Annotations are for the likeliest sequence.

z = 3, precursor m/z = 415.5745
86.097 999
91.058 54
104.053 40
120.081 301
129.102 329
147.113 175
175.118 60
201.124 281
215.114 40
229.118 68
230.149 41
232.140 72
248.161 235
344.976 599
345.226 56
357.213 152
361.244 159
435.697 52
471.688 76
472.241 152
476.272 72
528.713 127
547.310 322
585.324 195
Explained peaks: 147.11 [y1 +K] | 248.16 [y2 +T] | 361.24 [y3 +L] | 476.27 [y4 +D] | 547.31 [y5 +A] | 229.12 [b2 +DI] | 357.21 [b3 +K] | 472.24 [b4 +D] | 585.32 [b5 +L] | 129.10 [y1-H2O] | 230.15 [y2-H2O] | 201.12 [a2] | 86.10 [L/I immonium]
Sequence: DIKDLIADLTK [99%]
Modified residues: none
Molecular formula: C55H97N13O19
Mass error: -0.6 ppm
Cleavages seen: 9 of 10
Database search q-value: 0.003
Neutral mass: 1243.702 Da
Stretches of unproven order: D1-I2

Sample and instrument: The sample was sourced from Dreissena polymorpha. Digested with trypsin. The instrument in this experiment was Q Exactive HF.